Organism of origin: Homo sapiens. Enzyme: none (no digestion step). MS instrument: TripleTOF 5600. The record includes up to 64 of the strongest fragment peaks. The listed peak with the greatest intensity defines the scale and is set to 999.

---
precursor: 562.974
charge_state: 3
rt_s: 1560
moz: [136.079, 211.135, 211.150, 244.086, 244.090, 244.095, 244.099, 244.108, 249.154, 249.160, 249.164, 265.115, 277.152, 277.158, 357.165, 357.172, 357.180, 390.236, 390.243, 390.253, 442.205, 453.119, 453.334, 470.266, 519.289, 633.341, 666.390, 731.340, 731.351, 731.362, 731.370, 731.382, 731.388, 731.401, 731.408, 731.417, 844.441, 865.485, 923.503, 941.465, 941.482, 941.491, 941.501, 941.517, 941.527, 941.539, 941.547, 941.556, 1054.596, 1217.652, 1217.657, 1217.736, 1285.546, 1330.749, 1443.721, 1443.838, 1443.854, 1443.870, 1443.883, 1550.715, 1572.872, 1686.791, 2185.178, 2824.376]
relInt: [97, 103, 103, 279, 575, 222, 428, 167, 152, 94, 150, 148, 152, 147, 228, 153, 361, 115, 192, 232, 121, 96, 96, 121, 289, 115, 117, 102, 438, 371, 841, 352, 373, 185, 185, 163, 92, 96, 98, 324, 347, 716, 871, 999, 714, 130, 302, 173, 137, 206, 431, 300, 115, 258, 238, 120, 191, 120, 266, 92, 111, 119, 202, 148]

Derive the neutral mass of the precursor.
The neutral mass is 1685.900 Da, from (m/z − 1.00728) × 3.

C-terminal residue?
It is arginine (R).

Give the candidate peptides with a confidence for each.
DQLIYIPLPDEKSR (prob. 99%)

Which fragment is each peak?
390.24 [y3], 519.29 [y4], 731.37 [y6], 844.44 [y7], 941.50 [y8], 1054.60 [y9], 1217.65 [y10], 1330.75 [y11], 1443.84 [y12], 244.10 [b2], 357.18 [b3], 470.27 [b4], 923.50 [y8-H2O]

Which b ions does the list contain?
b2, b3 and b4.